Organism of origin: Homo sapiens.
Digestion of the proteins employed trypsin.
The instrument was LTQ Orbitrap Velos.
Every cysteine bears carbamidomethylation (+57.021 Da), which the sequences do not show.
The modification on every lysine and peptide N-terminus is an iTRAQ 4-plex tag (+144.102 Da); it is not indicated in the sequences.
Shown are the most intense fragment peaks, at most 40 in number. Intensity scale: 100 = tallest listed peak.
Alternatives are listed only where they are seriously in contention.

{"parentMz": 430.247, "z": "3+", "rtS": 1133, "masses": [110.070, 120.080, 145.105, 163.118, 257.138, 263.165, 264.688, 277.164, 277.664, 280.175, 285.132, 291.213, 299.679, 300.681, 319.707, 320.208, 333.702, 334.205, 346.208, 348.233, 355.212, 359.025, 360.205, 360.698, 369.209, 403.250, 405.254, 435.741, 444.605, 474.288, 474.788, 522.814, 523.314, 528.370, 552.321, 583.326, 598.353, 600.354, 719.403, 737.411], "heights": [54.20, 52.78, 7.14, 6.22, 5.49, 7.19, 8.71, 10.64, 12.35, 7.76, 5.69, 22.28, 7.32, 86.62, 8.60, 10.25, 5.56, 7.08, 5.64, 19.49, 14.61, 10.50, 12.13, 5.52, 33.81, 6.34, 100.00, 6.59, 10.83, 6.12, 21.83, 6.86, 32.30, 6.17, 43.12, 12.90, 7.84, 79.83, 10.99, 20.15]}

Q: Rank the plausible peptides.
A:
1) RLADHFGGK (fairly high)

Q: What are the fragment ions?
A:
110.070  immonium H
120.080  immonium F
145.105  intact tag
257.138  internal-HF-CO
285.132  internal-HF
291.213  y1
300.681  b4++
348.233  y2
360.205  b5-H2O++
360.698  b5-NH3++
369.209  b5++
405.254  y3
552.321  y4
583.326  b4-NH3
600.354  b4
719.403  b5-H2O
737.411  b5

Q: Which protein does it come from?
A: Putative RNA-binding protein Luc7-like 1 (LUC7L, Q9NQ29), residues 205 to 213; number of other genes with the same peptide: 1.

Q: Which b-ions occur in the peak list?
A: b4 and b5.